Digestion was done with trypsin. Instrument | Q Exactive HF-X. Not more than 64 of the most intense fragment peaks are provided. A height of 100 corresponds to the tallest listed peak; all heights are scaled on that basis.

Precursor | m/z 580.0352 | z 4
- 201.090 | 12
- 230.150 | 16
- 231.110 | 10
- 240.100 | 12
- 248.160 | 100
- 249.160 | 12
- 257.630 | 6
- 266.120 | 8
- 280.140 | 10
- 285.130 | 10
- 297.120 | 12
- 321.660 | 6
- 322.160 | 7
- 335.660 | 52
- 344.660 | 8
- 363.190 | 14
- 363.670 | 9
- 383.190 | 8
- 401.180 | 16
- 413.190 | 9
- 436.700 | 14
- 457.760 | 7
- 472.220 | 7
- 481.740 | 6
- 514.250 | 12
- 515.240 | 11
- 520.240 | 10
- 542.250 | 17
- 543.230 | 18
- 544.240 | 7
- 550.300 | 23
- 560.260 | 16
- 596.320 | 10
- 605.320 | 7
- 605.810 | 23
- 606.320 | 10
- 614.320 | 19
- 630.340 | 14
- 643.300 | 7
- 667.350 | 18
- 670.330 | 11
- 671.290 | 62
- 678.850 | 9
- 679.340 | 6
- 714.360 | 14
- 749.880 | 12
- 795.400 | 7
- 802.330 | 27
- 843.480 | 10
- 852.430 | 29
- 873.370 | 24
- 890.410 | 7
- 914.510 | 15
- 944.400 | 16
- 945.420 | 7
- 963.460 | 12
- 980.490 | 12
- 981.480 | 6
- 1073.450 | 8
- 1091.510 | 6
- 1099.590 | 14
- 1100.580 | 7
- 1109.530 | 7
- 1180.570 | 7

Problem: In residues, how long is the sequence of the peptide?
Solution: The peptide has 21 residues.

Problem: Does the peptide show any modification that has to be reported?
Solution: None.

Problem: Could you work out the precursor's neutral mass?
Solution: 2316.112 Da, the result of (m/z minus 1.00728) times 4.

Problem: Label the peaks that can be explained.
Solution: 248.160 = y2 | 363.190 = y3 | 630.340 = y6 | 843.480 = y8 | 914.510 = y9 | 457.760 = y9^2 | 1099.590 = y11 | 550.300 = y11^2 | 614.320 = y12^2 | 678.850 = y13^2 | 714.360 = y14^2 | 749.880 = y15^2 | 560.260 = b4 | 344.660 = b5^2 | 890.410 = b7 | 230.150 = y2-18 | 605.320 = y12-18^2 | 605.810 = y12-17^2 | 670.330 = y13-17^2 | 542.250 = b4-18 | 543.230 = b4-17 | 671.290 = b5-17 | 335.660 = b5-18^2 | 802.330 = b6-17 | 401.180 = b6-18^2 | 873.370 = b7-17 | 436.700 = b7-18^2 | 944.400 = b8-17 | 472.220 = b8-18^2 | 1073.450 = b9-17 | 201.090 = int AE | 544.240 = int FHQM

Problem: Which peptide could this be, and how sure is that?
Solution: QFFHQMAAEQGQAGRPAVDTK
Estimated confidence: very strong, 99%